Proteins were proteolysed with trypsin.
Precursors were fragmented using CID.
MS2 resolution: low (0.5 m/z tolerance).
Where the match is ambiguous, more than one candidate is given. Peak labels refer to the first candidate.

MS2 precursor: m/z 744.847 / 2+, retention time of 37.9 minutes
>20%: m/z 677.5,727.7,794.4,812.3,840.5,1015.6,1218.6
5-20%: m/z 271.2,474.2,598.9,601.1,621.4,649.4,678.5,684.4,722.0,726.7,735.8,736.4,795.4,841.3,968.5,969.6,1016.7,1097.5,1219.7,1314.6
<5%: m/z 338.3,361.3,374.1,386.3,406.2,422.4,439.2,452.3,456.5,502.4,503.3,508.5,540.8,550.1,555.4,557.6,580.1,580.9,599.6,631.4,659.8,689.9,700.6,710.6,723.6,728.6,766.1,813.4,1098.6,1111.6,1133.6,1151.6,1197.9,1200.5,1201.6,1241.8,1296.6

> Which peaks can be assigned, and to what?
y_2 (338.3), y_3 (452.3), y_5 (677.5), y_6 (840.5), y_7 (968.5), y_8 (1097.5), y_9^2 (598.9), b_5 (649.4), b_6 (812.3), b_9 (1151.6), b_10 (1314.6), b_3-18 (374.1), b_5-18 (631.4), b_6-18 (794.4), b_9-18 (1133.6), b_10-18 (1296.6), a_5 (621.4), prec-18^2 (735.8), y_5 iso1 (678.5), b_6 iso1 (813.4), y_6 iso1 (841.3), y_7 iso1 (969.6), y_8 iso1 (1098.6)

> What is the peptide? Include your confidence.
EYVEQYPQNYR - very likely, 90%

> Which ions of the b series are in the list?
b5, b6, b9 and b10.

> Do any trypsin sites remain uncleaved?
It has none.